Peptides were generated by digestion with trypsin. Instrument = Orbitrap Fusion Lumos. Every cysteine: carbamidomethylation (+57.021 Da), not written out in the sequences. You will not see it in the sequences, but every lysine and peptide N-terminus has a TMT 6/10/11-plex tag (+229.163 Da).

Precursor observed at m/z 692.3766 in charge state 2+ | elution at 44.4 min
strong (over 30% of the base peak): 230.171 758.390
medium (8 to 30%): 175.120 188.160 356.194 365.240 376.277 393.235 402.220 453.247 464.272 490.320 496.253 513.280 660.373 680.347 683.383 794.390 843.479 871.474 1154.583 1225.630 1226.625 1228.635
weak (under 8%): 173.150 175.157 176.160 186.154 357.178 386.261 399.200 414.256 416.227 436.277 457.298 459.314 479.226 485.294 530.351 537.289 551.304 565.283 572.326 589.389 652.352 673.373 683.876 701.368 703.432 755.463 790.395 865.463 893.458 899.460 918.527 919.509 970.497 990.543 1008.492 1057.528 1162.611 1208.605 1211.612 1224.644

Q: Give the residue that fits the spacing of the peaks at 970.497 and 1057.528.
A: Taking the difference yields 87.031, in agreement with serine (S), residue mass 87.032.

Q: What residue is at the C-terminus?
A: Arginine, symbol R.

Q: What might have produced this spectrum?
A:
* PSASEGLPPGSR (99%)

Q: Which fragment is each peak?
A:
y1: 175.120
y4: 416.227
y5: 513.280
y7: 683.383
y9: 899.460
y10: 970.497
y11: 1057.528
b2: 414.256
b3: 485.294
b4: 572.326
b5: 701.368
b6: 758.390
b7: 871.474
y4-17: 399.200
y5-17: 496.253
a2: 386.261
a3: 457.298
a5: 673.373
a7: 843.479
whole tag: 230.171

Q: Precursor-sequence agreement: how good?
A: The computed m/z is 692.3751; the error is therefore +2.1 ppm.

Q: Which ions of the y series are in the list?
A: y1, y4, y5, y7, y9, y10 and y11.